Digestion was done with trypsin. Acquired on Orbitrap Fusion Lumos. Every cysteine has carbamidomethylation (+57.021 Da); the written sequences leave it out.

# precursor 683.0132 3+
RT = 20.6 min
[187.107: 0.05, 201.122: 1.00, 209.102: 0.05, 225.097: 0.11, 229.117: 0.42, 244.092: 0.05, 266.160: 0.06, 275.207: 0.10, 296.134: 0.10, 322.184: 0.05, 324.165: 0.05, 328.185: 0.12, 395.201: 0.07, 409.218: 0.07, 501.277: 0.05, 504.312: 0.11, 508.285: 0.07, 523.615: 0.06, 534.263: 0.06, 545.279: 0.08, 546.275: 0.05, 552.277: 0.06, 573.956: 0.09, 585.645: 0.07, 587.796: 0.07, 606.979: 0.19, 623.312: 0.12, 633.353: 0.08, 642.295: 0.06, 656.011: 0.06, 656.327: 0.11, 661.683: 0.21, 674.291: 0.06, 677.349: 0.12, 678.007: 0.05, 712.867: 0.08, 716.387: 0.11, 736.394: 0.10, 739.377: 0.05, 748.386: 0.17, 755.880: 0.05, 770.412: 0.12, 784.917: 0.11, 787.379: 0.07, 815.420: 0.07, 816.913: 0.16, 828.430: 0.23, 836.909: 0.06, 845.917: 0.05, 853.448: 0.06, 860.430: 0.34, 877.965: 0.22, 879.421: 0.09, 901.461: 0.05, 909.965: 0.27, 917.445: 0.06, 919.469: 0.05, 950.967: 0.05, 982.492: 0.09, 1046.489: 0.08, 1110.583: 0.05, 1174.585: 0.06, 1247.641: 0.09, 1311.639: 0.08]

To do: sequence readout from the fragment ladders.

The precursor appears at m/z 683.0132 with charge 3+; its neutral mass is 2046.018 Da.

y series, C-terminal residue first, counted from water plus a proton (19.018):
y2 275.207: +256.189 = a gap consistent with K + K
y4 504.312: +229.105 = a gap (could be Q + T, in either order)
y5 633.353: +129.041 = E
y6 770.412: +137.059 = H
y7 917.445: +147.033 = M(+15.99)
y8 1046.489: +129.044 = E
y9 1174.585: +128.096 = K
y10 1311.639: +137.054 = H
Remaining mass between the last y ion and MH+: 735.39 = an unresolved gap

b ladder (N-terminus first), start = proton (1.007):
b2 229.117: +228.110 = a gap (could be D + L/I, or E + V, or M + P, in either order)
b3 328.185: +99.068 = V
b5 552.277: +224.092 = a gap (could be H + S, in either order)
b6 623.312: +71.035 = A
b7 736.394: +113.082 = L/I

Together the steps give [228.110 Da]V[224.092 Da]ALHKEM[+15.9949]HE[229.105 Da][256.189 Da], with each open stretch written as its mass. I and L are not distinguished.

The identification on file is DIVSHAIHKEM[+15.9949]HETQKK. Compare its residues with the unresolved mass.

DI accounts for the 228.110 gap (calc. 228.111).
SH accounts for the 224.092 gap (calc. 224.091).
TQ accounts for the 229.105 gap (calc. 229.106).
KK accounts for the 256.189 gap (calc. 256.190).
Peptide mass: 2046.032 Da (calculated).

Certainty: 99%
Fragment ions:
  187.107 int(VS)
  201.122 a2
  209.102 int(HA)
  225.097 int(SH)
  229.117 b2
  266.160 int(HK)
  275.207 y2
  296.134 int(SHA)
  322.184 int(HAI)
  324.165 int(VSH)
  328.185 b3
  395.201 int(HKE)
  409.218 int(SHAI)
  501.277 b9++
  504.312 y4
  508.285 int(IHKE)
  534.263 b5-H2O
  552.277 b5
  573.956 y14+++
  587.796 y9++
  606.979 y15+++
  623.312 b6
  633.353 y5
  656.327 y10++
  661.683 precursor-CH4SO+++
  712.867 y11++
  716.387 y12-CH4SO++
  736.394 b7
  739.377 y12-H2O++
  748.386 y12++
  770.412 y6
  784.917 y13-CH4SO++
  816.913 y13++
  828.430 y14-CH4SO++
  853.448 y7-CH4SO
  860.430 y14++
  877.965 y15-CH4SO++
  909.965 y15++
  917.445 y7
  950.967 b16++
  982.492 y8-CH4SO
  1046.489 y8
  1110.583 y9-CH4SO
  1174.585 y9
  1247.641 y10-CH4SO
  1311.639 y10